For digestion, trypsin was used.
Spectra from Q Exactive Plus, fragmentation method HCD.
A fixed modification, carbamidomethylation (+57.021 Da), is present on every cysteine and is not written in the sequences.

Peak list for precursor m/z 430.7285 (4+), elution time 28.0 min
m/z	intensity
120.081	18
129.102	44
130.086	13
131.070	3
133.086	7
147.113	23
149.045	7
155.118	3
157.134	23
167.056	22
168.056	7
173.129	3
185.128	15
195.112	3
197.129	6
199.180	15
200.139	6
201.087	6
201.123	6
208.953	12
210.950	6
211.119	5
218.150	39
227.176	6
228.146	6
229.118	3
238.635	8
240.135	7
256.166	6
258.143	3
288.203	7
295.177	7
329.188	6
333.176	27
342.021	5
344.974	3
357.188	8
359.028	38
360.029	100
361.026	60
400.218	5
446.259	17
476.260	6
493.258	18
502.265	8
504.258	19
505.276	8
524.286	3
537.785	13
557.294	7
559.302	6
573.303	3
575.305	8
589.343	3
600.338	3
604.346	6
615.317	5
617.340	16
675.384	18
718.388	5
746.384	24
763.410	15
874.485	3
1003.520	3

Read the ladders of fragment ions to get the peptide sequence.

Taking the precursor at m/z 430.7285 with its charge of 4+, we get a neutral mass of 1718.885 Da.

y ladder, read from the C-terminal end, beginning with water plus a proton (19.018):
y1 147.113: +128.095 = K
y2 218.150: +71.037 = A
y3 333.176: +115.026 = D
y4 446.259: +113.083 = L/I
y5 575.305: +129.046 = E
From the last y ion to the whole peptide (MH+): 1144.59 = an unread stretch

The b-ion series, read from the N-terminus, with a start of 1.007 (one proton):
b2 228.146: +227.139 = possibly A + R, or L/I + N, or Q + V (order not shown)
b3 357.188: +129.042 = E
b4 504.258: +147.070 = F
b5 617.340: +113.082 = L/I
b6 746.384: +129.044 = E
b7 874.485: +128.101 = K
b8 1003.520: +129.035 = E

The complement of y 575.305 lies 142.07 from b 1003.520: a mass that would fit A + A

These steps get as far as <gap 227.139>EFLEKE<gap 142.07>ELDAK, leaving the gaps open. L is written for L/I.

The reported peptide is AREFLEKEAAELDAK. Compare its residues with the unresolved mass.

- AR: calculated 227.138, observed 227.139
- AA: calculated 142.074, observed 142.07
The peptide's calculated mass is 1718.884 Da.

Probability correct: 0.99
Ions assigned:
| m/z | ion |
|---|---|
| 147.11 | y1 |
| 218.15 | y2 |
| 333.18 | y3 |
| 446.26 | y4 |
| 575.31 | y5 |
| 228.15 | b2 |
| 357.19 | b3 |
| 504.26 | b4 |
| 617.34 | b5 |
| 746.38 | b6 |
| 874.49 | b7 |
| 1003.52 | b8 |
| 502.27 | b8++ |
| 537.79 | b9++ |
| 573.30 | b10++ |
| 129.10 | y1-H2O |
| 130.09 | y1-NH3 |
| 200.14 | y2-H2O |
| 201.12 | y2-NH3 |
| 557.29 | y5-H2O |
| 211.12 | b2-NH3 |
| 493.26 | b8-H2O++ |
| 329.19 | a3 |
| 476.26 | a4 |
| 589.34 | a5 |
| 718.39 | a6 |
| 400.22 | int. KEAA |
| 120.08 | immonium F |